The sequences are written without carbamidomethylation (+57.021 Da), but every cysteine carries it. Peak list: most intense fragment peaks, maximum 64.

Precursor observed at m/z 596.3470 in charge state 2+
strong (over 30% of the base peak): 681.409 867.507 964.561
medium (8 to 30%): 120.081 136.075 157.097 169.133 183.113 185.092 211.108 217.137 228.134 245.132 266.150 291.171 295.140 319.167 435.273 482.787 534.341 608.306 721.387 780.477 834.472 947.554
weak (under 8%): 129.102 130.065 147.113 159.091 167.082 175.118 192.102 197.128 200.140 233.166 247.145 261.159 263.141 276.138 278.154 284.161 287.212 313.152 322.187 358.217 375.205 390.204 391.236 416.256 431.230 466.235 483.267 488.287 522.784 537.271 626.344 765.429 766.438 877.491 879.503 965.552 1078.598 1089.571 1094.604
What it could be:
- LMLILAFNEK (confidence 0.99)
Elemental formula: C56H94N12O14S
Monoisotopic mass: 1190.6733 Da
Intensity explained: 17%
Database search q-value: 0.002
Protein: Bax inhibitor 1 (Tmbim6, Q9D2C7)
Protein positions: 221-230
Species: Mus musculus
Neutral mass: 1190.679 Da
Order taken from the database: N8-E9
Annotated peaks: F immonium 120.081; y6 721.387; b2 245.132; a2 217.137; y8 947.554; y7 834.472; y5 608.306; b3 358.217; y1-H2O 129.102; y1 147.113; y9 1078.598; y4 537.271; y3 390.204

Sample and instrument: The sample was prepared from Mus musculus. Recorded for this sample: material: liver; extract: carbamyl-lysine peptide immunoenrichment. Proteolytic enzyme: trypsin. Fragmentation was carried out by HCD, with Orbitrap Fusion Lumos as the instrument.